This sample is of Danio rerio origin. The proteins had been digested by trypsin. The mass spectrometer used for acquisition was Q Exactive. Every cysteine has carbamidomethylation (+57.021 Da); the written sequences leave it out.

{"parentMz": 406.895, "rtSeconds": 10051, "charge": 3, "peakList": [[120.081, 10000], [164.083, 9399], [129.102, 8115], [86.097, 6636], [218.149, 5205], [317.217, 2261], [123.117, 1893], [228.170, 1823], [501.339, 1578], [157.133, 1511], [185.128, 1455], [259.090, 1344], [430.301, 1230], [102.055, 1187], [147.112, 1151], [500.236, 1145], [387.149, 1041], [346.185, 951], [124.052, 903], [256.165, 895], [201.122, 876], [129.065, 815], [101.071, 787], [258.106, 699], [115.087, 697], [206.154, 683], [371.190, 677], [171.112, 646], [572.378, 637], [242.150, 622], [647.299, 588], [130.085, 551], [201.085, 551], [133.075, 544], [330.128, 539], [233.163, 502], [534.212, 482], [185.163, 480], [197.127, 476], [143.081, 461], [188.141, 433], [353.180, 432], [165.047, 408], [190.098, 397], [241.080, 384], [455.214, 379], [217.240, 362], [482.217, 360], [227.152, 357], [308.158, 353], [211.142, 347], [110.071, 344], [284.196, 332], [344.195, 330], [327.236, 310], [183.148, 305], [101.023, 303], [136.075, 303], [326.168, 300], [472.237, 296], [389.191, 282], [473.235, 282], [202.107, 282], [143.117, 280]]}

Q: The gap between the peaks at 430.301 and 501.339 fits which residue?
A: Measured gap 71.038 versus residue mass 71.037: a match to alanine (A).

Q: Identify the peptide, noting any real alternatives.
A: IGAEEFAALVKA (secure, 99%)

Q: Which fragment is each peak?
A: imm. L/I at 86.10, internal GA-CO at 101.07, imm. E at 102.06, internal AA-CO at 115.09, imm. F at 120.08, internal GA at 129.07, internal AA at 143.08, a2 at 143.12, internal AL-CO at 157.13, b2 at 171.11, internal AL at 185.13, internal AE at 201.09, y2-NH3 at 201.12, y2 at 218.15, internal VK at 228.17, internal EE-H2O at 241.08, b3 at 242.15, internal AAL at 256.17, internal GAE at 258.11, internal EE at 259.09, internal ALV at 284.20, y3 at 317.22, internal AEE at 330.13, b4-H2O at 353.18, b4 at 371.19, internal GAEE at 387.15, y4 at 430.30, a5 at 472.24, b5-H2O at 482.22, b5 at 500.24, y5 at 501.34, y6 at 572.38, b6 at 647.30

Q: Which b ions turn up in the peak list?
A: b2, b3, b4, b5 and b6.